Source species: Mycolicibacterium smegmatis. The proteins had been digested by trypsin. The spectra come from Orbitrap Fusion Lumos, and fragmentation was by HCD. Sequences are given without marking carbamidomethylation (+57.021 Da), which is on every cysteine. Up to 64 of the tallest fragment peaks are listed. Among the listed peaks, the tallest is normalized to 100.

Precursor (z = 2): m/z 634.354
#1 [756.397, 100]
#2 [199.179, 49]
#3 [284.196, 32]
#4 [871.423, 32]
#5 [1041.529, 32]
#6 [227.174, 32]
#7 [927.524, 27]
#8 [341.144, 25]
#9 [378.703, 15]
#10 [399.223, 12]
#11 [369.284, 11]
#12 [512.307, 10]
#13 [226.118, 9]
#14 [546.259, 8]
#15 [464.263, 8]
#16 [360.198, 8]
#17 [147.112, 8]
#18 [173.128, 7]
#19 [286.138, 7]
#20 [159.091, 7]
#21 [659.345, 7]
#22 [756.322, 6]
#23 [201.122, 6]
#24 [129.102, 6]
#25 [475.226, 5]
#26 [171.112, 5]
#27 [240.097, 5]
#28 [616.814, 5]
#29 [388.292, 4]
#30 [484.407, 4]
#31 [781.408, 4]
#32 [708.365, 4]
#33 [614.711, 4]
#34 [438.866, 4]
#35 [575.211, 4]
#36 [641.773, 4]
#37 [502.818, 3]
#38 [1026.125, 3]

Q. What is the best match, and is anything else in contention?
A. ILGLDPIADNAR [almost certain, 99%]

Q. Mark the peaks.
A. 756.40: y7, 199.18: a2, 284.20: b3, 871.42: y8, 1041.53: y10, 227.17: b2, 378.70: y7²⁺, 399.22: int LGLD, 512.31: b5, 546.26: y5, 360.20: y3, 286.14: int GLD, 659.35: y6, 475.23: y4, 171.11: int LG

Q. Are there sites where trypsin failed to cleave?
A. The peptide contains none.

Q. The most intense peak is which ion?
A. m/z 756.397 is identified as y7, representing the last 7 residues (PIADNAR), charge 1+.

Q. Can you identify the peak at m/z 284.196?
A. The ion observed at m/z 284.196 is b3. It represents the first 3 residues (ILG), charge 1+.